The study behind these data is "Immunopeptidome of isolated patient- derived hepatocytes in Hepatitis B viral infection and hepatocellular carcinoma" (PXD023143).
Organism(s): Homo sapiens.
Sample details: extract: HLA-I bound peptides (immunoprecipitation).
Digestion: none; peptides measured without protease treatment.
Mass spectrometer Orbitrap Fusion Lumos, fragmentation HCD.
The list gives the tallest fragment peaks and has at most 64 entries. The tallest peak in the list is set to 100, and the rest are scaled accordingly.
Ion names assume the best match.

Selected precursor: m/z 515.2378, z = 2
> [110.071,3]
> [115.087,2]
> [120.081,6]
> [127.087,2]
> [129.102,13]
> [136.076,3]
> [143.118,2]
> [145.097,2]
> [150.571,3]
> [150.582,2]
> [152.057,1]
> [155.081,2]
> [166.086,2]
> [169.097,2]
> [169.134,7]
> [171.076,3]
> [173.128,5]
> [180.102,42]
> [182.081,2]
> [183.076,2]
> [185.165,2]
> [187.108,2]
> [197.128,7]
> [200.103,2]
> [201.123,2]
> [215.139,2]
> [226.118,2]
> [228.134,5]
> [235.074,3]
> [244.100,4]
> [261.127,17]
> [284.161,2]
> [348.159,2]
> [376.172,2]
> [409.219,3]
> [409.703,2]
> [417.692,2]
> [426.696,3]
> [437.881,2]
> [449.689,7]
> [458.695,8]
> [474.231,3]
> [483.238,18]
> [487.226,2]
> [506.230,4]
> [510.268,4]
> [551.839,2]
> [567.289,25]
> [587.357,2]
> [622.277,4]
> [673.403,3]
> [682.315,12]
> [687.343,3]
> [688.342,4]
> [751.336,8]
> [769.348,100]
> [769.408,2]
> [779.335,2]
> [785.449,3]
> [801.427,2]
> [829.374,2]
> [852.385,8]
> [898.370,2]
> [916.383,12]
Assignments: {"y1": 166.086, "y3": 409.219, "y4": 510.268, "y5": 567.289, "y6": 682.315, "y7": 769.348, "y8": 916.383, "y8++": 458.695, "b2": 261.127, "b3": 348.159, "y7-H2O": 751.336, "y7-H2O++": 376.172, "y8-CH4SO": 852.385, "y8-H2O": 898.370, "y8-CH4SO++": 426.696, "y8-H2O++": 449.689, "b2-CH4SO": 197.128, "b3-CH4SO": 284.161, "p-CH4SO++": 483.238, "p-H2O++": 506.230, "internal M(+15.99)S": 235.074, "immonium F": 120.081}
Rank 1: LM(+15.99)SDGTSRF [0.99]
Molecular formula: C42H68N12O16S
Calculated monoisotopic mass: 1028.4597 Da
Precursor mass error: +1.3 ppm
Protein's organism: Homo sapiens